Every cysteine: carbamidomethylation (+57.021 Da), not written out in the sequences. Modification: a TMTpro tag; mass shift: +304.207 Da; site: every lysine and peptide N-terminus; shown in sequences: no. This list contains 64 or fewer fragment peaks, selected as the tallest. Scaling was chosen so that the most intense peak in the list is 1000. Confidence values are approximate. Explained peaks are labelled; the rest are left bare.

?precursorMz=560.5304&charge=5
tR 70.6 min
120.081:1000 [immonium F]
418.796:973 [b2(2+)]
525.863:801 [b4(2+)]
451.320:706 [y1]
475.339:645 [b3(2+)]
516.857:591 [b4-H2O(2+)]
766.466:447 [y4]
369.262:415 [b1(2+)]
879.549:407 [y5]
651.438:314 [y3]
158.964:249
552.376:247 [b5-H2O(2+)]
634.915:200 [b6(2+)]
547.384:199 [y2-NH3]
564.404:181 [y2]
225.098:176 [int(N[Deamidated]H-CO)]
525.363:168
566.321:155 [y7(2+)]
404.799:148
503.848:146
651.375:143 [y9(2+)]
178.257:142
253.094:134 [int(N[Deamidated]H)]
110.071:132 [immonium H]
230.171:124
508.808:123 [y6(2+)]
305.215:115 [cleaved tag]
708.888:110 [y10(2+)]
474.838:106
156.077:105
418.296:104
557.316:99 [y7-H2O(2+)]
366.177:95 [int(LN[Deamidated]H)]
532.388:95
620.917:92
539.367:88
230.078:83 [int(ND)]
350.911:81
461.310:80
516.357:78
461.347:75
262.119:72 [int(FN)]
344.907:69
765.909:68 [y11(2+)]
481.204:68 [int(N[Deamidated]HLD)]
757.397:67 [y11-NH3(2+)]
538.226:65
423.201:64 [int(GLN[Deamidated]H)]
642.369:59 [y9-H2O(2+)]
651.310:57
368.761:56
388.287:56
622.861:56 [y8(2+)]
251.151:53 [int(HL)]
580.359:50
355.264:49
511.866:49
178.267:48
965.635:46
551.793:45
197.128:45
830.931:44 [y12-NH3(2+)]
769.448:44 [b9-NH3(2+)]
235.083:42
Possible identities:
- KVITAFNDGLN[Deamidated]HLDSLK 99%
Modifications: deamidation on N11; Precursor mass error: -0.1 ppm; Precursor neutral mass: 2797.616 Da; Order not shown by the fragments: A5-F6

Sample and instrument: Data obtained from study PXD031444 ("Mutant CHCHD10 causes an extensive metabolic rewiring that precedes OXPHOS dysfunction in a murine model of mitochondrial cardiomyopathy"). The sample under study is from Mus musculus. Sample conditions: material: heart. Digestion of the proteins employed trypsin. Instrument: Orbitrap Fusion Lumos (fragmentation by HCD).